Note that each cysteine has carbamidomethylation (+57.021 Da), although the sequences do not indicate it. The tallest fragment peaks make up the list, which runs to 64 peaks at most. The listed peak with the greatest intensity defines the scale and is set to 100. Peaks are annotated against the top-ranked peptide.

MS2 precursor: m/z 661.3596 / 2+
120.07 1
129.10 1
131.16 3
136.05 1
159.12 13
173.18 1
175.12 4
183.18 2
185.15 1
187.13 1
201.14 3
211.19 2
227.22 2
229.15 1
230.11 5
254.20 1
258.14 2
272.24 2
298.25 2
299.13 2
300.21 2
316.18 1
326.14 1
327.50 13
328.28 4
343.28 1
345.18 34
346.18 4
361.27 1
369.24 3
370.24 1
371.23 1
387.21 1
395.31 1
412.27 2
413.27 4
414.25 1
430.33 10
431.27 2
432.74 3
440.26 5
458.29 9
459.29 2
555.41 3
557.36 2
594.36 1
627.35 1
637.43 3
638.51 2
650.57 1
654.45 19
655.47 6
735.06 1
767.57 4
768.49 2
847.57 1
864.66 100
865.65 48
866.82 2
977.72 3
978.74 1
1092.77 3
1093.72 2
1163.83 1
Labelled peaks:
175.12,y1 +R
654.45,y6
327.50,y6++
767.57,y7 +L
864.66,y8 +P
432.74,y8++
977.72,y9 +I
1092.77,y10 +D
159.12,b2 +SA
230.11,b3 +A
345.18,b4 +D
458.29,b5 +I
555.41,b6 +P
637.43,y6-NH3
440.26,b5-H2O
131.16,a2
430.33,a5
459.29,b5 isotope
655.47,y6 isotope
768.49,y7 isotope
865.65,y8 isotope
978.74,y9 isotope
1093.72,y10 isotope
Interpretation: SAADIPLPPVADR
Estimated confidence: high
Chemical formula: C58H96N16O19; Monoisotopic mass: 1320.7038 Da; Precursor error: +0.7 ppm; Bonds covered: 7 of 12; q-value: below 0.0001; From protein: Uncharacterized protein (TGME49_246720, A0A125YIW9); Residues: 235-247; Taxon: Toxoplasma gondii; Measured neutral mass: 1320.705 Da; Order taken from the database: S1-A2, P8-D12

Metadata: organism=Toxoplasma gondii. The proteins underwent trypsin digestion. Tandem mass spectra were obtained on Orbitrap Eclipse. The fragment scans are low resolution (about ±0.5 m/z).